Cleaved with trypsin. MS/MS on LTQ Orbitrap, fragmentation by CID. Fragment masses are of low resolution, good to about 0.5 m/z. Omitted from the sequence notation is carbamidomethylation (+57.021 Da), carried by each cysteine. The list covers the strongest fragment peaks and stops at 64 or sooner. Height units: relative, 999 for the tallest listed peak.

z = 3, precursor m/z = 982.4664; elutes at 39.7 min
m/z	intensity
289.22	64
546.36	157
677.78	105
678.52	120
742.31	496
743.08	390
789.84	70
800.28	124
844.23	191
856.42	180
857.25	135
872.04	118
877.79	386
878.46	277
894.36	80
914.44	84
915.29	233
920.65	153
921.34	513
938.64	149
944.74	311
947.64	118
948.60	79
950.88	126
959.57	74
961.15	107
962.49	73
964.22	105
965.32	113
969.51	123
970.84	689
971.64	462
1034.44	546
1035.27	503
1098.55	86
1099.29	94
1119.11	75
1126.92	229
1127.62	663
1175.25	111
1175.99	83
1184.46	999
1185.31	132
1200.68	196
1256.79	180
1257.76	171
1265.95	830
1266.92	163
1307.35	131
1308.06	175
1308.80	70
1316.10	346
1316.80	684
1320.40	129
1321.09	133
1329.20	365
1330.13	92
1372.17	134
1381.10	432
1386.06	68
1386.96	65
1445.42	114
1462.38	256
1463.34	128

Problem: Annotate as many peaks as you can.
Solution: 289.22: y2, 546.36: y5, 964.22: y9, 677.78: y12 2+, 742.31: y13 2+, 800.28: y14 2+, 856.42: y15 2+, 921.34: y16 2+, 1034.44: y18 2+, 1098.55: y19 2+, 1184.46: y21 2+, 789.84: y21 3+, 1265.95: y22 2+, 844.23: y22 3+, 1316.10: y23 2+, 877.79: y23 3+, 1381.10: y24 2+, 944.74: y25 3+, 878.46: b8, 1200.68: b21 2+, 1329.20: b24 2+, 1386.06: b25 2+, 1175.25: y21-H2O 2+, 1307.35: y23-H2O 2+, 1126.92: y20 2+ or b20-H2O 2+

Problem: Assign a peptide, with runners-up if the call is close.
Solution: NAETYNGKLNELDEAYRAAFEGAENR
Confidence in the match: 0.99
Other contenders: -

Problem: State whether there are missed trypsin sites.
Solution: 2: after K8 and R17.

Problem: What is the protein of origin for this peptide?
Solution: Zinc transport system substrate-binding protein (C8U37_1051, A0A2T5IMP8), residues 187 to 212.

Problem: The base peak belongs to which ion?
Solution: The peak at m/z 1184.46 comes from y21 2+, that is, the last 21 residues (NGKLNELDEAYRAAFEGAENR), charge 2+.